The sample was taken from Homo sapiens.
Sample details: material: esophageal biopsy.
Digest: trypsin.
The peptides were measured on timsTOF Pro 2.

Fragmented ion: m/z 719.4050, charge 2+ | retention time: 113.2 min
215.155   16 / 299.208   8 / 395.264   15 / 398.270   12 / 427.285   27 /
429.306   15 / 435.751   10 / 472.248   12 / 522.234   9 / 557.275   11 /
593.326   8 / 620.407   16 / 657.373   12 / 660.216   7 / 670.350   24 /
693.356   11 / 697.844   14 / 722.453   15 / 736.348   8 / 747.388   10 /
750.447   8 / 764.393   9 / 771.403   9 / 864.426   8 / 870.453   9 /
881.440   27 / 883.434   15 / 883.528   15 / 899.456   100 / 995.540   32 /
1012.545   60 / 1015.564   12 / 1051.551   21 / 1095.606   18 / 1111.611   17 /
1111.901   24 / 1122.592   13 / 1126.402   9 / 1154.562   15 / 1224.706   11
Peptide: AAALVLQTIW[Trp->Kynurenin]GYK
ID confidence: highly likely
PTMs: oxidation to kynurenine on W10
Chemical formula: C68H108N16O18
Calculated monoisotopic mass: 1436.8028 Da
Error: -5.1 ppm
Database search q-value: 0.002
Organism: Homo sapiens
Order taken from the database: W10-K13
Peak assignments: 557.275 y(4) | 670.350 y(5) | 750.447 b(8)-H2O | 771.403 y(6) | 881.440 y(7)-H2O | 899.456 y(7) | 1012.545 y(8) | 1111.611 y(9) | 1224.706 y(10)